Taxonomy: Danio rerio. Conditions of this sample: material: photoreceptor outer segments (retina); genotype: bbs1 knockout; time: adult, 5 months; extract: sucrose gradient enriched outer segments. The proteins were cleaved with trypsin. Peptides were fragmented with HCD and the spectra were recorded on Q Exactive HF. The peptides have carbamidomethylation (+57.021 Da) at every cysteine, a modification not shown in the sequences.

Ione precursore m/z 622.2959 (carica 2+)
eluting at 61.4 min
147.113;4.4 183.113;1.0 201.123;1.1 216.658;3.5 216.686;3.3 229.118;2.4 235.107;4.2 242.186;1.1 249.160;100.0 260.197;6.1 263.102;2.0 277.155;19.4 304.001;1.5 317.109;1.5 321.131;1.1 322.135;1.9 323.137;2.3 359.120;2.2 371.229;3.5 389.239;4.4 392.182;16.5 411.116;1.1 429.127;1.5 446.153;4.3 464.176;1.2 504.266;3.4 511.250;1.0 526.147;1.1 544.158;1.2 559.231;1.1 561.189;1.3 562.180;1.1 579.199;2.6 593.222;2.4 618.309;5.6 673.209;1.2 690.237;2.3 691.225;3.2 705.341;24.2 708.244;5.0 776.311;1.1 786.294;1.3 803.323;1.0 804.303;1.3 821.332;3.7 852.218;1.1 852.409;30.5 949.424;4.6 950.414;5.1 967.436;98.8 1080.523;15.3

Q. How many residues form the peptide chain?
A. Its length is 10 residues.

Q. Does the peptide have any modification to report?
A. The answer is no.

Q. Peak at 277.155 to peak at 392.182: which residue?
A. The match is aspartate (D): gap 115.027, residue mass 115.027.

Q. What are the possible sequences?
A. YLDFSNDEIK
Reliability: 0.99

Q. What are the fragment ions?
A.
mz,ion
249.16,a2+
967.44,y8+
852.41,y7+
705.34,y6+
277.16,b2+
392.18,b3+
1080.52,y9+
260.20,y2+
618.31,y5+
950.41,y8-NH3+
949.42,y8-H2O+
147.11,y1+
389.24,y3+
446.15,int SNDE
235.11,int FS
371.23,y3-H2O+
504.27,y4+
229.12,int LD
359.12,int NDE
263.10,int DF
317.11,int SND
464.18,int DFSN
242.19,y2-H2O+
201.12,int LD-CO

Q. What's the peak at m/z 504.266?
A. The annotation at m/z 504.266 is y4+, which stands for the last 4 residues (DEIK), charge 1+.

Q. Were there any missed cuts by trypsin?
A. None present.

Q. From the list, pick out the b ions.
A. b2 and b3.

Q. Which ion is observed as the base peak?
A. m/z 249.160, ion a2+, the first 2 residues (YL), charge 1+, minus CO.